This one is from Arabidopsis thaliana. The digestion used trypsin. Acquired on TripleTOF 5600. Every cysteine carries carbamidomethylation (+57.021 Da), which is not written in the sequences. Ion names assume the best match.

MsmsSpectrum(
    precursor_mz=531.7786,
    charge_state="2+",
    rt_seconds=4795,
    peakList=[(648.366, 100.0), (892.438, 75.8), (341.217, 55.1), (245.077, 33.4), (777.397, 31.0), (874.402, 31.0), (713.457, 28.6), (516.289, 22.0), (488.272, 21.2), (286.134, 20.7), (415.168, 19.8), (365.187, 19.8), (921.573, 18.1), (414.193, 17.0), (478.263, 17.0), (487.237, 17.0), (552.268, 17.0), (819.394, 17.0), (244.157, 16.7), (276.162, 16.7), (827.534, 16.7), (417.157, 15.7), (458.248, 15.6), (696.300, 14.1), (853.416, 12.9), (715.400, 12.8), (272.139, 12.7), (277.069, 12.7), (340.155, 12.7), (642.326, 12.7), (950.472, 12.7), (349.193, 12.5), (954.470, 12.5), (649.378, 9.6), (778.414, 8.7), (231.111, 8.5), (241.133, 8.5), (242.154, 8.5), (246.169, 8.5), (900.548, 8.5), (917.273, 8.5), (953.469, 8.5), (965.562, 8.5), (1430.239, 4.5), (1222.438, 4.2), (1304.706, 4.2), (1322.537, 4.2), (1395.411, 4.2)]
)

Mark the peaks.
{"365.187": "y3", "478.263": "y4", "648.366": "y6", "777.397": "y7", "892.438": "y8", "286.134": "b3"}

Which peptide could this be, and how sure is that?
GLDEGILSMK
P(correct): 99%

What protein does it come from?
Peptidyl-prolyl cis-trans isomerase FKBP16-3, chloroplastic (FKBP16-3, O22870), residues 163 to 172; number of other genes with the same peptide: 2.

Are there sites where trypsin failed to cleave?
It has none.

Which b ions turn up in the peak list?
b3.